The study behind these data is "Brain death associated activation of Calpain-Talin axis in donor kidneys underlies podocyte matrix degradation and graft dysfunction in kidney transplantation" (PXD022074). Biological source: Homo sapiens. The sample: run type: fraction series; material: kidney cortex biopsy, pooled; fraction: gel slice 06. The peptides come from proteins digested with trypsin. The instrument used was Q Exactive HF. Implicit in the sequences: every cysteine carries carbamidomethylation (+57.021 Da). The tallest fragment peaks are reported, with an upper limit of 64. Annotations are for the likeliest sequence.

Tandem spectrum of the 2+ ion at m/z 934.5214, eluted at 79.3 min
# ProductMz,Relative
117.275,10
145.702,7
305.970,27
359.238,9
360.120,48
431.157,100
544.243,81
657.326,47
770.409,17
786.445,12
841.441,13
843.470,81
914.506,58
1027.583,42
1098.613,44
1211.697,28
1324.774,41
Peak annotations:
* 359.238 = y3
* 360.120 = b3
* 431.157 = b4
* 544.243 = b5
* 657.326 = b6
* 770.409 = b7
* 786.445 = y7
* 841.441 = b8
* 843.470 = y8
* 914.506 = y9
* 1027.583 = y10
* 1098.613 = y11
* 1211.697 = y12
* 1324.774 = y13
Proposed peptides:
  [+26.0157]-M[+15.9949]ADAIILAIAGGQELLAR [90%]
Mods: an acetaldehyde adduct on the N-terminus and oxidation on M1; Monoisotopic mass: 1867.0237 Da; Bonds covered: 10 of 17; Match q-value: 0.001; Protein's organism: Homo sapiens; Neutral mass: 1867.028 Da; Order not fixed by the main ion series: M1-D3, G12-L15, L16-R18